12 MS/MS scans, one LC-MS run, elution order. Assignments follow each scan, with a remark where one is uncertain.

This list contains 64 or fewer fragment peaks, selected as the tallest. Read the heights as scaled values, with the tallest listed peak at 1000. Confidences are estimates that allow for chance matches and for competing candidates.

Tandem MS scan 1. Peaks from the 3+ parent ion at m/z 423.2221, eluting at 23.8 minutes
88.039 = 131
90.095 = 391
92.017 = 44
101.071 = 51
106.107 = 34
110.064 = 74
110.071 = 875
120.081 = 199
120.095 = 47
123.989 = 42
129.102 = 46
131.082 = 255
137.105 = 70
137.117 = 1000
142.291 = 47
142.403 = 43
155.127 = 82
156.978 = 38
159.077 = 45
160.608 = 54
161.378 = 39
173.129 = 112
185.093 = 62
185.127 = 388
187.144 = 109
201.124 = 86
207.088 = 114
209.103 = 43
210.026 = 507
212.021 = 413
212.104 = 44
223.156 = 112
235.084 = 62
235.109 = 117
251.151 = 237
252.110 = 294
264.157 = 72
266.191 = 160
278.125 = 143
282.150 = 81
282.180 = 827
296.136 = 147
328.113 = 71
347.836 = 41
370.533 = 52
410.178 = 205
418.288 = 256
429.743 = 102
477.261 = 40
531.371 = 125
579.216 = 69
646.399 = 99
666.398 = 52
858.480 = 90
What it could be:
- SAHNPDDIK[+8.0142]PR[+10.0083], probability 0.99
Share of listed intensity explained: 49%; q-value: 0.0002
Fragment matches: 110.07 [imm H] | 282.18 [y2] | 185.13 [y1] | 252.11 [HN internal] | 418.29 [y3] | 131.08 [a2] | 410.18 [b4] | 266.19 [y4(2+)] | 296.14 [b3] | 278.13 [b3-H2O] | 88.04 [imm D] | 531.37 [y4] | 429.74 [y7(2+)] | 646.40 [y5] | 858.48 [y7] | 328.11 [PDD internal] | 370.53 [y9(3+)] | 159.08 [b2] | 212.10 [NP internal] | 209.10 [AH internal]

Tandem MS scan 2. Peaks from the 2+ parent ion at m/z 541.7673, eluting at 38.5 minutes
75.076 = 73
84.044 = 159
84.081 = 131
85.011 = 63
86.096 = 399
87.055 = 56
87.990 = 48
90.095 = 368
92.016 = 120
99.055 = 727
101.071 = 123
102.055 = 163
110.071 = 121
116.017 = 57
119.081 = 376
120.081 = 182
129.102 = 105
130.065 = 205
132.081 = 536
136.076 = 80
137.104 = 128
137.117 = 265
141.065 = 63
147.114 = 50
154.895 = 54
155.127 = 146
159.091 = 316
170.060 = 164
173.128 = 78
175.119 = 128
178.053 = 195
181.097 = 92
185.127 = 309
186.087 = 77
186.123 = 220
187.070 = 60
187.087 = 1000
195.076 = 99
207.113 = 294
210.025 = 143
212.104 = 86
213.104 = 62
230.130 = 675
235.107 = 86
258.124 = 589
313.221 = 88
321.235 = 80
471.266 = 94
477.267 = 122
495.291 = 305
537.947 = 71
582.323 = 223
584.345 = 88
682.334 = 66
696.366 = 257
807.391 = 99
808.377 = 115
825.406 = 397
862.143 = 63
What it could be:
- AWENSPNVR[+10.0083], probability 0.99
Share of listed intensity explained: 32%; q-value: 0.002
Fragment matches: 230.13 [a2] | 258.12 [b2] | 825.41 [y7] | 159.09 [imm W] | 185.13 [y1] | 495.29 [y4] | 696.37 [y6] | 582.32 [y5] | 102.06 [imm E] | 84.04 [imm E-H2O] | 808.38 [y7-NH3] | 807.39 [y7-H2O] | 87.06 [imm N]

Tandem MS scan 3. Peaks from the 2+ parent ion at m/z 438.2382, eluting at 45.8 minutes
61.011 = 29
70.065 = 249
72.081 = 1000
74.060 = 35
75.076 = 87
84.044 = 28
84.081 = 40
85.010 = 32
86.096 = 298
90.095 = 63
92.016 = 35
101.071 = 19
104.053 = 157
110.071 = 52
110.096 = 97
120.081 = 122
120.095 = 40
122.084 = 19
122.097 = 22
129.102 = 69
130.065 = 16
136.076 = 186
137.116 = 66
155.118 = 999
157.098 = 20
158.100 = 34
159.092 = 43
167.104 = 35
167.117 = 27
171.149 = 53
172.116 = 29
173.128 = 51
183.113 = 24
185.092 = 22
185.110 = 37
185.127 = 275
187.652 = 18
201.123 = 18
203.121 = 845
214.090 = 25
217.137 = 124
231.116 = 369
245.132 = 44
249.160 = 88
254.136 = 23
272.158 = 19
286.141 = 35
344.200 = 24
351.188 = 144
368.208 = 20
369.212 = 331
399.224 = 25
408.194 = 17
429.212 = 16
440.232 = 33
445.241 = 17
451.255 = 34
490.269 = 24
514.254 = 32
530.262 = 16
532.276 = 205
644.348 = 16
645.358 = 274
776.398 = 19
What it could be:
- VMLYPSR[+10.0083], probability 0.99
Share of listed intensity explained: 62%; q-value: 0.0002
Fragment matches: 72.08 [imm V] | 203.12 [a2] | 231.12 [b2] | 369.21 [y3] | 86.10 [imm L/I] | 185.13 [y1] | 645.36 [y5] | 70.07 [imm P] | 532.28 [y4] | 136.08 [imm Y] | 104.05 [imm M] | 217.14 [ML-CO internal] | 245.13 [ML internal] | 167.12 [y1-H2O] | 344.20 [b3] | 185.09 [PS internal] | 157.10 [PS-CO internal] | 776.40 [y6] | 272.16 [y2] | 408.19 [MLY internal]

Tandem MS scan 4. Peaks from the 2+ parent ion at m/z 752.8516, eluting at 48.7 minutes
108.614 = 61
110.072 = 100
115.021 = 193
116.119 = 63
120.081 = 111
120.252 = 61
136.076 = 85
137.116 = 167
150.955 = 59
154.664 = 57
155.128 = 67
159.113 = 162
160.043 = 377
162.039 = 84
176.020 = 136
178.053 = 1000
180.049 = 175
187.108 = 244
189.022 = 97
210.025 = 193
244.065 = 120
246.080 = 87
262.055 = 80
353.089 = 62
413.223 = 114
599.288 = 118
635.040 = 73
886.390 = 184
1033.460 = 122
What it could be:
- VSVGEFSAEGEGNSK[+8.0142], probability 0.90
Share of listed intensity explained: 29%; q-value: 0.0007
Fragment matches: 187.11 [b2] | 886.39 [y9] | 137.12 [y1-H2O] | 159.11 [a2] | 1033.46 [y10] | 599.29 [y6] | 413.22 [y4] | 120.08 [imm F] | 155.13 [y1]

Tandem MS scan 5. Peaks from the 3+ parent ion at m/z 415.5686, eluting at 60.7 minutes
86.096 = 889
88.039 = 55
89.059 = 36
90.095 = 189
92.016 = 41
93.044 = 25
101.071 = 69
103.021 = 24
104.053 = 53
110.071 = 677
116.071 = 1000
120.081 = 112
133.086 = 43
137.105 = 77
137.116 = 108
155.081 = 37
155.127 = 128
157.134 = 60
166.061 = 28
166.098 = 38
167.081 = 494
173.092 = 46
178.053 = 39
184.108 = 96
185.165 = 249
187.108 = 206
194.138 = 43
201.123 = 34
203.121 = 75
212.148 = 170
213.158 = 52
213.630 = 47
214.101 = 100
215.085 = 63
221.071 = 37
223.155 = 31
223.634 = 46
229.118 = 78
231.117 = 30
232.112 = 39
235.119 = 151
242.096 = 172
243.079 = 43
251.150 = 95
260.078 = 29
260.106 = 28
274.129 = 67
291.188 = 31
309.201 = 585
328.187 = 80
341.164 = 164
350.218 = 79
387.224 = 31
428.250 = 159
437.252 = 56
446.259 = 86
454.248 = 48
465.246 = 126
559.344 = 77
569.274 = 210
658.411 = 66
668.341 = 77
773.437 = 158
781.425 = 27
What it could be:
- QMVIDVLHPGK[+8.0142], probability 0.99
Share of listed intensity explained: 64%; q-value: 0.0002
Fragment matches: 86.10 [imm L/I] | 110.07 [imm H] | 309.20 [y3] | 185.17 [VI-CO internal] | 569.27 [b5-H2O] | 242.10 [b2-H2O] | 212.15 [y2] | 341.16 [b3-H2O] | 428.25 [y4-H2O] | 773.44 [y7] | 235.12 [HP internal] | 155.13 [y1] | 465.25 [DVLH internal] | 137.12 [y1-H2O] | 251.15 [LH internal] | 446.26 [y4] | 328.19 [VID internal] | 350.22 [VLH internal] | 229.12 [ID internal] | 559.34 [y5] | 668.34 [b6-H2O] | 203.12 [MV-CO internal] | 101.07 [a1] | 658.41 [y6] | 88.04 [imm D] | 104.05 [imm M] | 213.16 [VI internal] | 454.25 [b4-H2O] | 223.63 [y4(2+)] | 243.08 [b2-NH3] | 194.14 [y2-H2O] | 232.11 [a2] | 155.08 [PG internal] | 201.12 [ID-CO internal] | 223.16 [LH-CO internal] | 387.22 [y7(2+)] | 291.19 [y3-H2O] | 231.12 [MV internal] | 260.11 [b2] | 781.43 [b7-H2O]

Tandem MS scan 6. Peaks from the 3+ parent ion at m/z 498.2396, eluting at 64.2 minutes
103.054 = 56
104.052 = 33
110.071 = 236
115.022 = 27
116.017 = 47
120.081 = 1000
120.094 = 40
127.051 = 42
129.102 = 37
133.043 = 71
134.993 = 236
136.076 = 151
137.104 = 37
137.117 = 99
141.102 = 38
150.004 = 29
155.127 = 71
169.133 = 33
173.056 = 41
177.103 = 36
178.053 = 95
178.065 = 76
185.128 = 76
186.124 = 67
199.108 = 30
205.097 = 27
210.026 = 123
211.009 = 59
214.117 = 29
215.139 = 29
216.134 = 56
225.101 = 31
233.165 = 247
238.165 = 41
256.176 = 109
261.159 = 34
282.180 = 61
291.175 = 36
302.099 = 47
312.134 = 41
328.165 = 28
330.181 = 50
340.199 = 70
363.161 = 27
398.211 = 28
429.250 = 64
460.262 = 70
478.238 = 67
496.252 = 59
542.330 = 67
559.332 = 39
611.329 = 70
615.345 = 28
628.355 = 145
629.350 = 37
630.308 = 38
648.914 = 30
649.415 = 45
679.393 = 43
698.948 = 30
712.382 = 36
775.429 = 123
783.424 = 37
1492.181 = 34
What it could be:
- C[+57.0215]QSGFAYHLFPR[+10.0083], probability 0.60
Fragment matches: 120.08 [imm F] | 110.07 [imm H] | 136.08 [imm Y] | 185.13 [y1] | 133.04 [a1] | 340.20 [y5(2+)] | 542.33 [y4] | 429.25 [y3] | 282.18 [y2] | 679.39 [y5]

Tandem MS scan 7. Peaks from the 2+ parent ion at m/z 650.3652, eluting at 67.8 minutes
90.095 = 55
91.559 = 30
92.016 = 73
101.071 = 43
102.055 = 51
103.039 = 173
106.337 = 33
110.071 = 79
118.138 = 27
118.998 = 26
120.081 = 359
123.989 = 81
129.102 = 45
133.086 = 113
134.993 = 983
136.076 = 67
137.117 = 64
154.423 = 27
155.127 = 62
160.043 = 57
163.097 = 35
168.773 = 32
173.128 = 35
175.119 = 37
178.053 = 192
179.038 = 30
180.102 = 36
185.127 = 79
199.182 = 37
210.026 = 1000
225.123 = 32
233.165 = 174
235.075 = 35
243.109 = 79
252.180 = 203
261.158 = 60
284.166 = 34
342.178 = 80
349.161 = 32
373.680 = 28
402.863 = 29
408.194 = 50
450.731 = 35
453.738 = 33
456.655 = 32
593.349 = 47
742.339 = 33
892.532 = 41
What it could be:
- FLM[+15.9949]SLVNQVPK[+8.0142], probability 0.55
Fragment matches: 120.08 [imm F] | 252.18 [y2] | 233.17 [a2] | 137.12 [y1-H2O] | 155.13 [y1] | 261.16 [b2] | 408.19 [b3] | 593.35 [y5] | 101.07 [imm Q] | 892.53 [y8]

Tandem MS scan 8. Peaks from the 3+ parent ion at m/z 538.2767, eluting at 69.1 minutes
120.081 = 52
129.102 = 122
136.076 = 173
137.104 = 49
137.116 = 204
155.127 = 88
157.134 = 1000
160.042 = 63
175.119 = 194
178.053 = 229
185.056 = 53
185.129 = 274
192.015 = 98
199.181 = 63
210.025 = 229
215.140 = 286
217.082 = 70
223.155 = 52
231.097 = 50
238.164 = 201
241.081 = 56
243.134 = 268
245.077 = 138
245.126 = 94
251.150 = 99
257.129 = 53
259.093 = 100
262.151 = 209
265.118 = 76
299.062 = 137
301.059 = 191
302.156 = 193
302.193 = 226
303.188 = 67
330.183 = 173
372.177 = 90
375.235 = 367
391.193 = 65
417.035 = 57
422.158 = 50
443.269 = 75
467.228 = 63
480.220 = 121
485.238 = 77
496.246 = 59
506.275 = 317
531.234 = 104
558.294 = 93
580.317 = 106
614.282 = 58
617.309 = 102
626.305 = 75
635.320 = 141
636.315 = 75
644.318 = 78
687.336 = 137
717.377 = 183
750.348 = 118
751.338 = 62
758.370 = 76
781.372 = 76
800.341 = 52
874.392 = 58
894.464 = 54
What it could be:
- AIIEEYLHLNDM[+15.9949]K[+8.0142], probability 0.90
Share of listed intensity explained: 34%; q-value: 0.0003
Fragment matches: 157.13 [a2] | 185.13 [b2] | 137.12 [y1-H2O] | 238.16 [y2-CH4SO] | 717.38 [y6-CH4SO] | 136.08 [imm Y] | 480.22 [HLND internal] | 580.32 [y5-CH4SO] | 531.23 [y4] | 372.18 [IEE internal] | 155.13 [y1] | 644.32 [y5] | 781.37 [y6] | 626.31 [y5-H2O] | 391.19 [y6(2+)] | 894.46 [y7] | 422.16 [EEY internal]

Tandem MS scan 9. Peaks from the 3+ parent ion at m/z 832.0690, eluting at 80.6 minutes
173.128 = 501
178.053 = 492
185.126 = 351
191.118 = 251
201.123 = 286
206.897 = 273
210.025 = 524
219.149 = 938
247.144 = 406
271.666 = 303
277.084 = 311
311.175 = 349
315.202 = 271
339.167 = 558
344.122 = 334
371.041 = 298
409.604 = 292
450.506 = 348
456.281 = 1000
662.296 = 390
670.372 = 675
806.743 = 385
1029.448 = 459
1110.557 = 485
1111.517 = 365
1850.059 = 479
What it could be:
- FVDGLM[+15.9949]IHSGDPVNYYVDTAVR[+10.0083], probability 0.60
Fragment matches: 456.28 [y4] | 219.15 [a2] | 670.37 [y6] | 1110.56 [y9] | 247.14 [b2] | 185.13 [y1]

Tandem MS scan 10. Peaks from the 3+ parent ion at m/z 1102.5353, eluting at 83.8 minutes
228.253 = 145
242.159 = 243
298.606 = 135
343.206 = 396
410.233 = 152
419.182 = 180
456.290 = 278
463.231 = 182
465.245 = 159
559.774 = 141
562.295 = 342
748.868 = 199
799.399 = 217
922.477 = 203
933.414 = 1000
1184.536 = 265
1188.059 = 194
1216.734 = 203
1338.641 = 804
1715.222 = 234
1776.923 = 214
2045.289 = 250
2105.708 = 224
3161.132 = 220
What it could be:
- K[+8.0142]FGNSEFDPPGPNVATTTVSDDVSMTFITSK[+8.0142], probability 0.60
Fragment matches: 933.41 [b8] | 1338.64 [y12] | 343.21 [y3] | 562.30 [PPGPNV internal] | 456.29 [y4] | 1184.54 [b11] | 242.16 [y2] | 922.48 [y8] | 463.23 [PPGPN internal] | 465.25 [PGPNV internal]

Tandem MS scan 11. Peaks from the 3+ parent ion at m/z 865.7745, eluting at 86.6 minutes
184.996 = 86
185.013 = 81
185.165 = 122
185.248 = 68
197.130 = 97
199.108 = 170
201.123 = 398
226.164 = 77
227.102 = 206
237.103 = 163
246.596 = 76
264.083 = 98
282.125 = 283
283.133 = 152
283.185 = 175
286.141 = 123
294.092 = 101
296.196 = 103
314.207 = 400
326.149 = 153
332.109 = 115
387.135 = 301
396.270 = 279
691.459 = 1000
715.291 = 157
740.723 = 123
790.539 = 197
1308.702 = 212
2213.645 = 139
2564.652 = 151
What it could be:
- SILIDESTQATEPEC[+57.0215]MVPVVLGAK[+8.0142], probability 0.90
Share of listed intensity explained: 57%; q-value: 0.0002
Fragment matches: 691.46 [y7] | 314.21 [b3] | 201.12 [b2] | 387.14 [PEC[+57.0215] internal] | 396.27 [y4] | 227.10 [EP internal] | 283.19 [y3] | 199.11 [EP-CO internal] | 332.11 [DES internal] | 296.20 [b3-H2O] | 197.13 [VP internal] | 226.16 [y2]

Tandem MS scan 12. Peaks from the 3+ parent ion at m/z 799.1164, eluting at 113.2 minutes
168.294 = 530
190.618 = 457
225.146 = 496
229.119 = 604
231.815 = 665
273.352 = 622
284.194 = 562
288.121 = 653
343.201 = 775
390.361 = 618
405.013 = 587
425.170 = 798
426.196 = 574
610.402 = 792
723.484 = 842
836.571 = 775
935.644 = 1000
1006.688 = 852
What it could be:
- VETDAAQAAVQSAFAVLLTQLIK[+8.0142], probability 0.90
Share of listed intensity explained: 52%; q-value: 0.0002
Fragment matches: 935.64 [y8] | 1006.69 [y9] | 723.48 [y6] | 610.40 [y5] | 343.20 [LTQ internal] | 836.57 [y7] | 288.12 [TDA internal] | 229.12 [b2]

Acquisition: The material is from Homo sapiens. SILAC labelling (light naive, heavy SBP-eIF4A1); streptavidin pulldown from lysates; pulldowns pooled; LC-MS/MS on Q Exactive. Protease: trypsin. The data come from Q Exactive.